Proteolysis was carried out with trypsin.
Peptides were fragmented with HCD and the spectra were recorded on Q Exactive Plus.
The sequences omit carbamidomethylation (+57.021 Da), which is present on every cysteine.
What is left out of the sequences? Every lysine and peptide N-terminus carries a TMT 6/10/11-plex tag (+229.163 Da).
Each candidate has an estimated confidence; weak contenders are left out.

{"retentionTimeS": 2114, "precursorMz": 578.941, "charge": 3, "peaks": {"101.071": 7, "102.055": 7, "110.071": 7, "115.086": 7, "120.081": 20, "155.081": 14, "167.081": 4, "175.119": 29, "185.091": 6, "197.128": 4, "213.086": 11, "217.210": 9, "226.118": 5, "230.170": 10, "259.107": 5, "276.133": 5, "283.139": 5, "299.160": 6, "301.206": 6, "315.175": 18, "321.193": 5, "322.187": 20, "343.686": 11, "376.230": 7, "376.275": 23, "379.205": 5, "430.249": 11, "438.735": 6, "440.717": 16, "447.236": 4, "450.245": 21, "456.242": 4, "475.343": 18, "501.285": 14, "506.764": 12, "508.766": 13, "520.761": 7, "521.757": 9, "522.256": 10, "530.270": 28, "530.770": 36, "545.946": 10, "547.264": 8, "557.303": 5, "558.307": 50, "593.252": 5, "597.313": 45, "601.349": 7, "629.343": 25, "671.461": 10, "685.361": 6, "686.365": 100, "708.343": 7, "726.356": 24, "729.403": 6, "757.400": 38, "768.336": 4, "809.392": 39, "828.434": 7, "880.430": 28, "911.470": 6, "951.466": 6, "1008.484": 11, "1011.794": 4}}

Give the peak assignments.
175.119 = y1 +R, 322.187 = y2 +F, 450.245 = y3 +Q, 597.313 = y4 +F, 299.160 = y4(2+), 726.356 = y5 +E, 301.206 = b1 +A, 430.249 = b2 +E, 501.285 = b3 +A, 558.307 = b4 +G, 629.343 = b5 +A, 686.365 = b6 +G, 757.400 = b7 +A, 828.434 = b8 +A, 708.343 = y5-H2O, 809.392 = y6-H3PO4, 880.430 = y7-H3PO4, 440.717 = y7-H3PO4(2+), 951.466 = y8-H3PO4, 1008.484 = y9-H3PO4, 911.470 = b9-H3PO4, 601.349 = a5, 729.403 = a7, 276.133 = internal FQ, 101.071 = Imm-Q, 102.055 = Imm-E, 120.081 = Imm-F, 230.170 = cleaved tag

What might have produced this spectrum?
AEAGAGAAT[Phospho]EFQFR (very high, 99%)